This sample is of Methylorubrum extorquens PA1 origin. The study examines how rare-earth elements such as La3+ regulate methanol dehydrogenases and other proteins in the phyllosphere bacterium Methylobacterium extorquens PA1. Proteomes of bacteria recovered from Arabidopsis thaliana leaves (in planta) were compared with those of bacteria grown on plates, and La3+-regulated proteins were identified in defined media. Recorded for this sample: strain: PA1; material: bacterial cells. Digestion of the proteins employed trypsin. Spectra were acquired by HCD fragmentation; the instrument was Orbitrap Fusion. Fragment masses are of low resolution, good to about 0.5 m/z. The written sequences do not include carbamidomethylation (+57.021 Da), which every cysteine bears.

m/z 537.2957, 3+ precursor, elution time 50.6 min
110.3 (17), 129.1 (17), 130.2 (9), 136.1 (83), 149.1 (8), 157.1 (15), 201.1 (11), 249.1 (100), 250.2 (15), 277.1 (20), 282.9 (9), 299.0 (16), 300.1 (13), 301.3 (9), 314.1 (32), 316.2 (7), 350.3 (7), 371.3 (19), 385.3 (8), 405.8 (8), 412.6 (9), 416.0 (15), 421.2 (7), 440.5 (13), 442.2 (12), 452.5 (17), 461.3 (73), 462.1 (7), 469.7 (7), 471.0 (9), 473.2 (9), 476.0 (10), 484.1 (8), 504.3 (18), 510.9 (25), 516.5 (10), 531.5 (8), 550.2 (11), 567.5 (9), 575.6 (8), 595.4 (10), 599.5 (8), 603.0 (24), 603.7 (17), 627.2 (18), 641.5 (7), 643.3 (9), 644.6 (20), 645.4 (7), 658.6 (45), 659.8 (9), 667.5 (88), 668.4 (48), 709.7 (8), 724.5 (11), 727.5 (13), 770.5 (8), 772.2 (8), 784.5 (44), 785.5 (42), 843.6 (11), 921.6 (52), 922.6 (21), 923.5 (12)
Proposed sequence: YIEALVHGEGVAPVR
Chance of being right: 99%
Modified residues: none; Explained intensity: 53%
Explained peaks: y3 = 371.3, y7 = 727.5, y8 = 784.5, y9 = 921.6, y9 2+ = 461.3, y10 2+ = 510.9, y11 2+ = 567.5, y12 2+ = 603.0, y13 2+ = 667.5, b2 = 277.1, y1-H2O = 157.1, y13-H2O 2+ = 658.6, a2 = 249.1, y4 or b8 2+ = 442.2, parent-H2O 3+ = 531.5, imm. H = 110.3, imm. Y = 136.1, y9 isotope = 922.6